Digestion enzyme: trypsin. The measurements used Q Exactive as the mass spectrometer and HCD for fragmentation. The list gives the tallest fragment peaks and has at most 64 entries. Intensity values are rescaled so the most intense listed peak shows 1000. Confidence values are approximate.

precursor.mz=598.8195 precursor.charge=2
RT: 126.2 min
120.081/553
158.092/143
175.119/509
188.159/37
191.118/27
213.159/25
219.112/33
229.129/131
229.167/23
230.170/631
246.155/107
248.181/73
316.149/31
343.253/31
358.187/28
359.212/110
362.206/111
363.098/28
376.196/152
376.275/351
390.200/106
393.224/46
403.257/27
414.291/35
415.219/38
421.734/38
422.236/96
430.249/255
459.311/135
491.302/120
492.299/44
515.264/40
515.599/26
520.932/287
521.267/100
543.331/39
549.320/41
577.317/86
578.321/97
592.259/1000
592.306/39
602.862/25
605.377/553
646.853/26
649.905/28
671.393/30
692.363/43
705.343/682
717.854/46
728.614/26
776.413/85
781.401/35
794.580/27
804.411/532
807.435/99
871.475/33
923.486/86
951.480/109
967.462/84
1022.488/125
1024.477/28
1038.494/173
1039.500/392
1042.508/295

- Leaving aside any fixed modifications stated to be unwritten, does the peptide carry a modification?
  Yes. Mods: a TMT 6/10/11-plex tag on the N-terminus and carbamidomethylation on C1.

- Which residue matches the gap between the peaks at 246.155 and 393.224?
  Subtraction gives 147.069, which matches the residue mass of phenylalanine (F) (147.068).

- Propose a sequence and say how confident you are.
  (+229.16)-C(+57.02)SDIVFAR
Certainty: high, 99%

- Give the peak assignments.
  y1	175.12
y2	246.16
y3	393.22
y5	605.38
y7	807.44
b1	390.20
b3	592.26
b4	705.34
b5	804.41
b6	951.48
y1-NH3	158.09
y2-NH3	229.13
y3-NH3	376.20
a1	362.21
a5	776.41
a6	923.49
FA-CO internal	191.12
IV internal	213.16
FA internal	219.11
SDI internal	316.15
SDIV internal	415.22
immonium F	120.08
intact tag	230.17

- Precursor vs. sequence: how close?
  The calculated value is m/z 598.8184, and the resulting error is +1.8 ppm.

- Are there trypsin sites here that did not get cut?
  Zero.

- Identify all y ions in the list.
  y1, y2, y3, y5 and y7.

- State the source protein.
  Programmed cell death 6-interacting protein (PDCD6IP, Q8WUM4), residues 691 to 698.